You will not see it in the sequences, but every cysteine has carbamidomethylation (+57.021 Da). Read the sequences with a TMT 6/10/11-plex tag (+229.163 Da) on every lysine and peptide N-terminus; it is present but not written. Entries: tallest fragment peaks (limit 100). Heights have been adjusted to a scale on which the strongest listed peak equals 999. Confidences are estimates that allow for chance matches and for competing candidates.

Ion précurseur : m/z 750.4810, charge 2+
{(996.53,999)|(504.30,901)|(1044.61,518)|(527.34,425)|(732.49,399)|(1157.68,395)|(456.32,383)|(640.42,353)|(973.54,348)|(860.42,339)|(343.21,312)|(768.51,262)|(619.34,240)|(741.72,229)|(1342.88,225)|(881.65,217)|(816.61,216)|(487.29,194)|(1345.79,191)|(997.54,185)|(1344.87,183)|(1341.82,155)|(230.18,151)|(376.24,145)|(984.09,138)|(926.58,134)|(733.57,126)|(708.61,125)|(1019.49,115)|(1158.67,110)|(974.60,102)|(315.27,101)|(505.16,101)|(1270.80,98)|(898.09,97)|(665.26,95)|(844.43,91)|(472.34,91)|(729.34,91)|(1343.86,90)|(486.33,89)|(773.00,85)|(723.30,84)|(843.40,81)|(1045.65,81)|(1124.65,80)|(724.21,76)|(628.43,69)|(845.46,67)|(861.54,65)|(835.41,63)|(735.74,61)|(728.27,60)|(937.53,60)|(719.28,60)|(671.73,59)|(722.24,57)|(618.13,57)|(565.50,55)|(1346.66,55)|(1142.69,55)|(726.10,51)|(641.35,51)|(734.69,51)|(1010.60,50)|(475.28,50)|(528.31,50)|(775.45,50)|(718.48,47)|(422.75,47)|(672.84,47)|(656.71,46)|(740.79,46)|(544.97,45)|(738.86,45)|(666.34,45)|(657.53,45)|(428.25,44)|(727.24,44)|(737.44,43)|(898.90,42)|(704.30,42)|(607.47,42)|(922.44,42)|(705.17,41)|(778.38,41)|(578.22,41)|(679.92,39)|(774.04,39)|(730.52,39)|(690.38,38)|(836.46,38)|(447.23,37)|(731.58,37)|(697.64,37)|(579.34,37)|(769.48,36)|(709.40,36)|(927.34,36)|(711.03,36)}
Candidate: LLALQLDQK (0.99)
Mods: only the fixed ones | Formula: C63[13C]8H124N14[15N]2O18 | Theoretical neutral mass: 1498.9489 Da | Error: -0.9 ppm | Matched intensity: 62% | Cleavages seen: 8 of 8 | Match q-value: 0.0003 | Protein: Retinol dehydrogenase 5 (Rdh5, O55240) | Species: Mus musculus | Precursor neutral mass: 1498.947 Da | Residues whose order the peaks leave open: none
Ion assignments: 376.24 -> y1, 504.30 -> y2, 619.34 -> y3, 732.49 -> y4, 860.42 -> y5, 973.54 -> y6, 1044.61 -> y7, 1157.68 -> y8, 343.21 -> b1, 456.32 -> b2, 527.34 -> b3, 640.42 -> b4, 768.51 -> b5, 881.65 -> b6, 996.53 -> b7, 1124.65 -> b8, 486.33 -> y2-H2O, 843.40 -> y5-NH3, 315.27 -> a1, 428.25 -> a2, 487.29 -> y2-NH3 or y6++, 741.72 -> p-H2O++, 505.16 -> y2 iso1, 528.31 -> b3 iso1, 641.35 -> b4 iso1, 733.57 -> y4 iso1, 769.48 -> b5 iso1, 861.54 -> y5 iso1, 974.60 -> y6 iso1, 997.54 -> b7 iso1, 1045.65 -> y7 iso1, 1158.67 -> y8 iso1

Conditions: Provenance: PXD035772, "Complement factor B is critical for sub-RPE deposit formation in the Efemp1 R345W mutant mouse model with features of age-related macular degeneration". Sample from Mus musculus. Digest: trypsin. Spectra were acquired by CID fragmentation; the instrument was Orbitrap Fusion Lumos. Expect fragment mass errors of up to 0.5 m/z.